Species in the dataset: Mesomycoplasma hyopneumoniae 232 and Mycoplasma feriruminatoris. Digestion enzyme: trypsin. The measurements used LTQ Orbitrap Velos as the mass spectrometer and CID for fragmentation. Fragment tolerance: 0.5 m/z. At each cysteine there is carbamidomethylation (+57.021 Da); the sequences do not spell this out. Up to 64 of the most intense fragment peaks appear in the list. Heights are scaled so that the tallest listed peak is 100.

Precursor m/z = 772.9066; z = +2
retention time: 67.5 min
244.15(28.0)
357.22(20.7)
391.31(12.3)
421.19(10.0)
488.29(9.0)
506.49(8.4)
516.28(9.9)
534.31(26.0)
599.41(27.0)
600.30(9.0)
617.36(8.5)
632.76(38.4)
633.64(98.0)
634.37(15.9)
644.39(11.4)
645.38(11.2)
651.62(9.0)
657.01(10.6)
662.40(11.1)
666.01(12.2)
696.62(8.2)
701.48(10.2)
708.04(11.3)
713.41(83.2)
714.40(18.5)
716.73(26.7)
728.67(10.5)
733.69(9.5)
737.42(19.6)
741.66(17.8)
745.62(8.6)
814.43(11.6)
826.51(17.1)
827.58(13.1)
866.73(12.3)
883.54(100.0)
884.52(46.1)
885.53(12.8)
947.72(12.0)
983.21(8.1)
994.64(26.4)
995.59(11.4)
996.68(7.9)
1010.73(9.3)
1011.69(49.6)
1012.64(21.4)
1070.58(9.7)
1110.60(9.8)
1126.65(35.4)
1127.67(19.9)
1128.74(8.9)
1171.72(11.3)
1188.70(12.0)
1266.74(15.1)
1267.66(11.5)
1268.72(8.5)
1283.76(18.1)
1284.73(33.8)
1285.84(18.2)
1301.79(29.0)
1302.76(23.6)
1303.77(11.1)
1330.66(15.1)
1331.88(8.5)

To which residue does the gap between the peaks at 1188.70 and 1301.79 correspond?
The two peaks differ by 113.09; this matches leucine or isoleucine (L/I), residue mass 113.08.

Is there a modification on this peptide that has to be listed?
No modification to report.

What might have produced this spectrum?
LTGFDQGLNNQLPK, confident

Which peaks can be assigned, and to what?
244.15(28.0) y2 or a3
357.22(20.7) y3
391.31(12.3) a4
421.19(10.0) ?
488.29(9.0) ?
506.49(8.4) y9++
516.28(9.9) b5-H2O
534.31(26.0) b5
599.41(27.0) y5
600.30(9.0) y5 isotope
617.36(8.5) ?
632.76(38.4) ?
633.64(98.0) ?
634.37(15.9) a6
644.39(11.4) b6-H2O
645.38(11.2) ?
651.62(9.0) ?
657.01(10.6) ?
662.40(11.1) b6
666.01(12.2) y12++
696.62(8.2) ?
701.48(10.2) ?
708.04(11.3) ?
713.41(83.2) y6
714.40(18.5) y6 isotope
716.73(26.7) ?
728.67(10.5) ?
733.69(9.5) ?
737.42(19.6) ?
741.66(17.8) ?
745.62(8.6) ?
814.43(11.6) b8-H2O
826.51(17.1) y7
827.58(13.1) ?
866.73(12.3) ?
883.54(100.0) y8
884.52(46.1) y8 isotope
885.53(12.8) ?
947.72(12.0) ?
983.21(8.1) ?
994.64(26.4) ?
995.59(11.4) ?
996.68(7.9) ?
1010.73(9.3) ?
1011.69(49.6) y9
1012.64(21.4) y9 isotope
1070.58(9.7) ?
1110.60(9.8) ?
1126.65(35.4) y10
1127.67(19.9) y10 isotope
1128.74(8.9) ?
1171.72(11.3) ?
1188.70(12.0) b11
1266.74(15.1) ?
1267.66(11.5) ?
1268.72(8.5) ?
1283.76(18.1) b12-H2O
1284.73(33.8) b12-NH3
1285.84(18.2) b12-NH3 isotope
1301.79(29.0) b12
1302.76(23.6) b12 isotope
1303.77(11.1) ?
1330.66(15.1) y12
1331.88(8.5) ?